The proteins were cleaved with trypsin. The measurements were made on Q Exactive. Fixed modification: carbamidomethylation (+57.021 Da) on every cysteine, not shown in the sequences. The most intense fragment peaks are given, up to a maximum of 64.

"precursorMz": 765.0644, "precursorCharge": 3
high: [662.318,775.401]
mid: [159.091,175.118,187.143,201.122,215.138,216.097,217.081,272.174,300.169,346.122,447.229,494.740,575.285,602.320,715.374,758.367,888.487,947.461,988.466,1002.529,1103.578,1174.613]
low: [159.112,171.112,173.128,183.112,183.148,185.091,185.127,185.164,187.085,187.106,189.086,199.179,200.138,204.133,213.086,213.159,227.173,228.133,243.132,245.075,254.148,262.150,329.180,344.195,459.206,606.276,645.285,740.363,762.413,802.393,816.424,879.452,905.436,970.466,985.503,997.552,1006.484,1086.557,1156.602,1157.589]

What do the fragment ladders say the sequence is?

Neutral precursor mass: 2292.171 Da, from m/z 765.0644 at charge 3+.

The y-ion series, read from the C-terminus, with a start of 19.018 (water plus a proton):
y1 175.118: +156.100 = R
y2 262.150: +87.032 = S
y4 447.229: +185.079 = possibly A + N, or G + Q (order not shown)
y5 575.285: +128.056 = Q
y6 662.318: +87.033 = S
y7 775.401: +113.083 = L/I
y8 888.487: +113.086 = L/I
y9 1002.529: +114.042 = N
y10 1103.578: +101.049 = T
y11 1174.613: +71.035 = A
MH+ exceeds the last y ion by 1118.57, corresponding to residues left unassigned

We read the b series from the N-terminus, starting from a proton (1.007):
b2 300.169: +299.162 = possibly L/I + W (order not shown)
b? 645.285: +345.116 = residues left unassigned
b? 758.367: +113.082 = L/I
b? 905.436: +147.069 = F
b? 1006.484: +101.048 = T

Given the precursor mass, the b ion at 1006.484 and the y ion at 1174.613 break bonds that are 113.09 apart: L/I

These singly charged ions give only part of the sequence: (299.162 Da)(345.116 Da)LFTLATNLLSQ(185.079 Da)SR. Leu and Ile weigh the same, so both are written L.

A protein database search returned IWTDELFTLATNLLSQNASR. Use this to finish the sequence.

- IW: calculated 299.163, observed 299.162
- TDE: calculated 345.117, observed 345.116
- NA: calculated 185.080, observed 185.079
Whole peptide: calculated 2292.175 Da, measured 2292.171.

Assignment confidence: 99%
Peak labels: imm W (159.091) | internal LS-CO (173.128) | y1 (175.118) | internal LS-H2O (183.112) | internal LA (185.127) | internal TL-CO (187.143) | internal TD-CO (189.086) | internal LL-CO (199.179) | internal NL-CO (200.138) | internal LS (201.122) | internal TL (215.138) | internal TN (216.097) | internal TD (217.081) | internal LL (227.173) | internal NL (228.133) | internal EL (243.132) | internal DE (245.075) | y2 (262.150) | a2 (272.174) | b2 (300.169) | internal TNL (329.180) | internal TDE (346.122) | y4 (447.229) | internal TDEL (459.206) | y5 (575.285) | b5 (645.285) | y6 (662.318) | b6-H2O (740.363) | b6 (758.367) | y7 (775.401) | y8 (888.487) | b7 (905.436) | y9-NH3 (985.503) | b8-H2O (988.466) | y9 (1002.529) | b8 (1006.484) | y10-NH3 (1086.557) | y10 (1103.578) | y11-H2O (1156.602) | y11-NH3 (1157.589) | y11 (1174.613)